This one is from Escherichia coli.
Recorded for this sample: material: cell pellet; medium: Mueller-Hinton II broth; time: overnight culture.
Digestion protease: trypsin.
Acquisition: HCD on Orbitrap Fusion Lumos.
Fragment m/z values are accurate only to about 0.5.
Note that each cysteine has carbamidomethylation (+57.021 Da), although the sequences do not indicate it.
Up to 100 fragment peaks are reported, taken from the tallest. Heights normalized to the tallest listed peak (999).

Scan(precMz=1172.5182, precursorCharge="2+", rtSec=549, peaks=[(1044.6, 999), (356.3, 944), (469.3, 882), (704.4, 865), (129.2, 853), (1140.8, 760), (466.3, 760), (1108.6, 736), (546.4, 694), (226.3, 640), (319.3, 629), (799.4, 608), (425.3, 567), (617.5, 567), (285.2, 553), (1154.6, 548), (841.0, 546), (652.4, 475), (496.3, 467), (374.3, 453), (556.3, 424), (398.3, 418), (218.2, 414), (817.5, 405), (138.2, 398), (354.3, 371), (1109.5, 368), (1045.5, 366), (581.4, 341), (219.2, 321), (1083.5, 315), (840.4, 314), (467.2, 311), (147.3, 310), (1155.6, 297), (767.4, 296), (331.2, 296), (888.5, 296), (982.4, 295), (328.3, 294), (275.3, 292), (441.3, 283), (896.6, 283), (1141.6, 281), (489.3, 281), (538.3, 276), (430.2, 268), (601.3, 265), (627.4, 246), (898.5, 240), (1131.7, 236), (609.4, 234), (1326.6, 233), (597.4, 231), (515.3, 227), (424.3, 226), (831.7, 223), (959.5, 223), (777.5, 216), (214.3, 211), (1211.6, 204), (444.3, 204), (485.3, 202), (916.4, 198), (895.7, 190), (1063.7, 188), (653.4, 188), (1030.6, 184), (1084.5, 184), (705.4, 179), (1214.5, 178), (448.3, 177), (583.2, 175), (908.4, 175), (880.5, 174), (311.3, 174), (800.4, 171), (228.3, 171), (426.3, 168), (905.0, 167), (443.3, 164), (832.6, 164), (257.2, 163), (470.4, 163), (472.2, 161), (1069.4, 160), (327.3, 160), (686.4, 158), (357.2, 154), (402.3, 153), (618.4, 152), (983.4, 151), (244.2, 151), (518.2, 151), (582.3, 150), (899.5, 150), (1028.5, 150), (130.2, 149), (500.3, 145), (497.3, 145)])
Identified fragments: {"y(1)": 147.3, "y(2)": 218.2, "y(3)": 319.3, "y(4)": 466.3, "y(5)": 581.4, "y(6)": 652.4, "y(7)": 767.4, "y(9)": 982.4, "y(10)": 1083.5, "y(11)": 1211.6, "y(12)": 1326.6, "y(15)++": 840.4, "y(16)++": 905.0, "y(19)++": 1063.7, "y(1)-H2O": 129.2, "y(4)-H2O": 448.3, "b(5)-H2O": 518.2, "y(4) isotope": 467.2, "y(5) isotope": 582.3, "y(6) isotope": 653.4, "y(9) isotope": 983.4, "y(10) isotope": 1084.5}
Peptide call: AM[Oxidation]SDDEPKQDKTSQDADFTAK
ID confidence: 99%
Alternatives: none close
Modified residues: oxidation on M2; Precursor error: +2.0 ppm; Share of listed intensity explained: 22%; Bond coverage: 14 of 20; Protein: Sec-independent protein translocase protein TatA (tatA, P69430); Location: 42-62; Observed mass: 2343.022 Da